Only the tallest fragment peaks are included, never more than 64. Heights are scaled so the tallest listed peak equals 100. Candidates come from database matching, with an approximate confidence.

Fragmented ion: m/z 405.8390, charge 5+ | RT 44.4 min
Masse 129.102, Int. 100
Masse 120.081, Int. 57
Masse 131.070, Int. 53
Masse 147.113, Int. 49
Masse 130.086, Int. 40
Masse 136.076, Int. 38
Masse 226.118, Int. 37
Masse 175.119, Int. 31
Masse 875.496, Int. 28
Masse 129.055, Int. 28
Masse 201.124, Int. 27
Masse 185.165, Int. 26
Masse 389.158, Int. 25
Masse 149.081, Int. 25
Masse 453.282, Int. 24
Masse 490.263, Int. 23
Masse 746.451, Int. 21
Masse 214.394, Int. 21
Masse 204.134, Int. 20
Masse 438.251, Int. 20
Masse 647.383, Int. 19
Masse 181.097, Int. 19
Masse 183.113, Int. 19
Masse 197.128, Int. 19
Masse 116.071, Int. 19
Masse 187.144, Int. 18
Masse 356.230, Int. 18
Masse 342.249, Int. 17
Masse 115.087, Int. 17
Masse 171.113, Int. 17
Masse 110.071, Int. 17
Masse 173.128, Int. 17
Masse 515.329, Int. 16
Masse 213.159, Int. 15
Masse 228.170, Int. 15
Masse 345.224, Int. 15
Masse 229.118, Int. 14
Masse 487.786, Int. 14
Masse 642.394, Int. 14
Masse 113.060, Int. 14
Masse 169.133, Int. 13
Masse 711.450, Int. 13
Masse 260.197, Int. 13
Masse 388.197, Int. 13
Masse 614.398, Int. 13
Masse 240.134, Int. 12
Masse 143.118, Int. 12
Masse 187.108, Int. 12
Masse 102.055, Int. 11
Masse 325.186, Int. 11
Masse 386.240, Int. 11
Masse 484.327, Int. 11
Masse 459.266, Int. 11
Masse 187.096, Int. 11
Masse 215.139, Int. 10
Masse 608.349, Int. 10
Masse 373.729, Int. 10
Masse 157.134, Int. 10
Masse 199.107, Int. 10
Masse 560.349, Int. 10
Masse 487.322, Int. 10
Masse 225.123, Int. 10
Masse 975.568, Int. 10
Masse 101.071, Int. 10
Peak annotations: 147.113 = y1 | 204.134 = y2 | 560.349 = y5 | 647.383 = y6 | 746.451 = y7 | 373.729 = y7^2 | 875.496 = y8 | 438.251 = y8^2 | 487.786 = y9^2 | 228.170 = b2 | 453.282 = b4 | 129.102 = y1-18 | 130.086 = y1-17 | 187.108 = y2-17 | 386.240 = y4-18 | 325.186 = int VPQ | 101.071 = immonium Q | 102.055 = immonium E
Best match: KVPQVSTPTLVEVSRSLGK (near certain)
Mods: none; Bond coverage: 9 of 18; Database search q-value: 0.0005; Source protein: Albumin (ALB, P02769); Location: 437-455; Taxon: Bos taurus; Precursor neutral mass: 2024.159 Da; Order not fixed by the main ion series: K1-V2, P3-Q4, V5-L10, R15-L17

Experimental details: The sample was taken from Homo sapiens. Sample details: strain: Hs578t; material: cells (chromatin lysate); health: triple-negative breast cancer; medium: DMEM/F-12 with 10% FBS; treatment: anti-FOXC1 pull-down; extract: RIME immunoprecipitation, on-bead tryptic digest. Digested with trypsin. MS/MS on Q Exactive HF, fragmentation by HCD.